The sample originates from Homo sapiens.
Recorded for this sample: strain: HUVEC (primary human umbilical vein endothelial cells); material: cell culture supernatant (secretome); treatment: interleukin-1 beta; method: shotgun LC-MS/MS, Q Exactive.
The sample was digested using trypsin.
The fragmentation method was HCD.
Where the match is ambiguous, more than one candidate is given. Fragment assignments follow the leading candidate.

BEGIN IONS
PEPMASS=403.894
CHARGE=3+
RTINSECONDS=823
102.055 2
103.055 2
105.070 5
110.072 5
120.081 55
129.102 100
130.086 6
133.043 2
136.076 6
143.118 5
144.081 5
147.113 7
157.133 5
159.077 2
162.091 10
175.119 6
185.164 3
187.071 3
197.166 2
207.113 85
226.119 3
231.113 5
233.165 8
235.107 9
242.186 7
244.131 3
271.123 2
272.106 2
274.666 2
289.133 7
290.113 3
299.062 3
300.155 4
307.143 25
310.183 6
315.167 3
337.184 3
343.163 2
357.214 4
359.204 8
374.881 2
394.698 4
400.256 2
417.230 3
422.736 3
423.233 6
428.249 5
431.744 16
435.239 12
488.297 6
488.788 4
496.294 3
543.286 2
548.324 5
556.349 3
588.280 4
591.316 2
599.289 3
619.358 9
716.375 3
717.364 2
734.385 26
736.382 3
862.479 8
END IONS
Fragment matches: 147.113 y1 +K, 307.143 y2 +C[Carbamidomethyl], 435.239 y3 +K, 548.324 y4 +L, 274.666 y4++, 619.358 y5 +A, 310.183 y5++, 734.385 y6 +D, 862.479 y7 +K, 431.744 y7++, 374.881 y9+++ +FI, 235.107 b2 +SF, 591.316 b5 +IKD, 129.102 y1-H2O, 130.086 y1-NH3, 289.133 y2-H2O, 290.113 y2-NH3, 417.230 y3-H2O, 716.375 y6-H2O, 717.364 y6-NH3, 422.736 y7-H2O++, 423.233 y7-NH3++, 207.113 a2, 159.077 DA-CO internal, 187.071 DA internal, 242.186 IK internal, 244.131 KD internal, 300.155 DAL internal, 315.167 KDA internal, 357.214 IKD internal, 428.249 IKDA internal, 120.081 immonium F, 133.043 immonium C(cam)
Ranked matches:
1. SFIKDALKC[Carbamidomethyl]K | near certain
Modified residues: carbamidomethylation on C9; Molecular formula: C54H92N14O15S; Calculated mass: 1208.6587 Da; Backbone bonds with an ion: 9 of 9; Protein: Stanniocalcin-2 (STC2, O76061); Residues: 101-110; Organism: Homo sapiens; Observed mass: 1208.660 Da; Stretches of unproven order: none